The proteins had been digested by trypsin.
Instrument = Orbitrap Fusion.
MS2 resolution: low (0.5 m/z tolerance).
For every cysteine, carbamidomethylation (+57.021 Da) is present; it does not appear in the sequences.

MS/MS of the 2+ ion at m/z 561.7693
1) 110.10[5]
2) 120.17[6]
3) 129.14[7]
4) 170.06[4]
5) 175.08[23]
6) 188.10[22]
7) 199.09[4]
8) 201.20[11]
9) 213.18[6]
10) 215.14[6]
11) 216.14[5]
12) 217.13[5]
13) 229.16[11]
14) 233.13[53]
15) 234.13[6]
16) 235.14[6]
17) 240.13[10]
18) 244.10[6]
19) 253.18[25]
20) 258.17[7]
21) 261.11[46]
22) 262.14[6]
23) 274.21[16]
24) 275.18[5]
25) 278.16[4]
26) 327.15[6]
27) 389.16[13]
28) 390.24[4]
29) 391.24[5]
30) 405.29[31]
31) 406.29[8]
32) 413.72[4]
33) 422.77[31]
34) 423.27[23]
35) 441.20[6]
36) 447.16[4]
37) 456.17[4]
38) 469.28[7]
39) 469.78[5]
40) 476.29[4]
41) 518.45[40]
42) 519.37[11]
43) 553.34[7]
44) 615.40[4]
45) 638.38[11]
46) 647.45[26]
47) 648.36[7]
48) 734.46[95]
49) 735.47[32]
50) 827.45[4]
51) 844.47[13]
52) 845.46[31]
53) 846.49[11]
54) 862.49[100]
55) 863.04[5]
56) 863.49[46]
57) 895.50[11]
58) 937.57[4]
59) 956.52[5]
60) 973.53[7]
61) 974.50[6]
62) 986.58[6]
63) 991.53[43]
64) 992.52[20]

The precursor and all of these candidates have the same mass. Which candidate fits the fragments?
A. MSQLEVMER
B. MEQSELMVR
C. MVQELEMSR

B = MEQSELMVR.

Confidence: almost certain
Peak annotations: y7 862.49 | y6 734.46 | a2 233.13 | b2 261.11 | y8 991.53 | y4 518.45 | y6 isotope 735.47 | y3 405.29 | y7-NH3 845.46 | y5 647.45 | y1 175.08 | y8 isotope 992.52 | y2 274.21 | b3 389.16 | y7-H2O 844.47 | y7-NH3 isotope 846.49 | y4 isotope 519.37 | y3 isotope 406.29 | y5 isotope 648.36 | y8-H2O 973.53 | b4 476.29 | b3 isotope 390.24